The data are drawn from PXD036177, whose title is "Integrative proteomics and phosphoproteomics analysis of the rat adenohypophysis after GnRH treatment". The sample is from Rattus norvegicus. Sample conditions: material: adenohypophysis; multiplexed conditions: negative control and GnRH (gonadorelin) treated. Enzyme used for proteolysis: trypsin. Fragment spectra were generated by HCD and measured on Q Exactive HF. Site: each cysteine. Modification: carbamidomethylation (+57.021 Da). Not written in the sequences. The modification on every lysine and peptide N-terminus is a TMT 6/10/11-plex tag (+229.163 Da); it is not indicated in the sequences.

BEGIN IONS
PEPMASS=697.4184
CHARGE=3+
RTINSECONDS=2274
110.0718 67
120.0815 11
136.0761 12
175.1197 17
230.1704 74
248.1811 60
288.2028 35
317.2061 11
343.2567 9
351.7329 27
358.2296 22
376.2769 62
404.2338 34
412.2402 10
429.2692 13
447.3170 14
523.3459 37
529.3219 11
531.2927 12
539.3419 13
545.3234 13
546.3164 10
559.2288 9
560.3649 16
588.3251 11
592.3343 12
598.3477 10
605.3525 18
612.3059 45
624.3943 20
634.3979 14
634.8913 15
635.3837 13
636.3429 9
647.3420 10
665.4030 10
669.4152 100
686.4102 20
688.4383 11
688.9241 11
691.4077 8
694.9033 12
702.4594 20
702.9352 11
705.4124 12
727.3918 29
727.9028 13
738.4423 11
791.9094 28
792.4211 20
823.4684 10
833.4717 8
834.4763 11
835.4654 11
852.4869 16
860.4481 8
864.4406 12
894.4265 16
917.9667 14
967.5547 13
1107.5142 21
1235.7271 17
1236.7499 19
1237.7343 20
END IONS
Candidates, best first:
  KDPQGLGLHFYK: good
PTMs: only the fixed ones
Formula: C90[13C]12H159N20[15N]3O23
Theoretical neutral mass: 2089.2293 Da
Protein match: Nuclear pore complex protein Nup155 (Nup155, P37199)
Position in protein: 939-950
Taxon: Rattus norvegicus
Neutral mass: 2089.233 Da
Residues whose order the peaks leave open: K1-D2, P3-L8
Matched peaks:
- 230.1704: whole tag
- 110.0718: imm H
- 376.2769: y1
- 351.7329: b2^2
- 686.4102: y3
- 702.4594: b2
- 634.3979: b8^2
- 539.3419: y2
- 545.3234: y7-17^2
- 967.5547: b5-17
- 694.9033: y10^2
- 136.0761: imm Y
- 120.0815: imm F
- 702.9352: b9^2
- 823.4684: y4
- 412.2402: y4^2
- 691.4077: prec-18^3